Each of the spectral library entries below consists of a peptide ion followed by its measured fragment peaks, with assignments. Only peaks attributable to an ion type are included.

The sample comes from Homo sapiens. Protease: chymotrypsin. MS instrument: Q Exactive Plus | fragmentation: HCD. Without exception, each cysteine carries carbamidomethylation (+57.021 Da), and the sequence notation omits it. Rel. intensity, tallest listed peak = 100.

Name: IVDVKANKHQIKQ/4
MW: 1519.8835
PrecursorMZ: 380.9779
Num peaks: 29
101.071 22 imm. Q
110.072 38 imm. H
129.066 11 y1-H2O
130.050 60 y1-NH3
147.076 100 y1
185.165 72 a2
187.107 81 internal-VD-CO
213.160 18 b2
215.102 38 internal-VD
228.171 15 internal-VK
242.186 9 internal-IK
266.124 10 internal-HQ
275.171 37 y2
327.190 27 y5++
398.575 69 y10+++
436.917 59 y11+++
442.275 10 internal-KANK
469.939 80 y12+++
483.778 64 y8++
498.298 10 y4-H2O
499.290 12 y4-NH3
503.293 15 b9++
516.313 11 y4
539.314 15 y9-NH3++
547.824 84 y9++
597.357 38 y10++
646.357 19 y11-NH3++
654.871 33 y11++
966.540 10 y8
Probability: 99%

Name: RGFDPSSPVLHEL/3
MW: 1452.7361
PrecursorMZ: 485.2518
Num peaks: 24
102.055 7 imm. E
110.071 19 imm. H
120.081 100 imm. F
132.102 9 y1
169.133 6 internal-PV-CO
177.102 19 internal-GF-CO
197.128 4 internal-PV
205.098 6 internal-GF
243.135 8 y2-H2O
251.150 9 internal-LH
267.108 6 internal-HE
354.207 14 y6++
361.200 7 b3
380.193 4 y3-H2O
398.203 12 y3
476.224 53 b4
511.293 5 y4
573.278 5 b5
642.300 18 b6-H2O
660.304 9 b6
707.404 15 y6
729.325 5 b7-H2O
747.332 7 b7
794.433 9 y7
Probability: 99%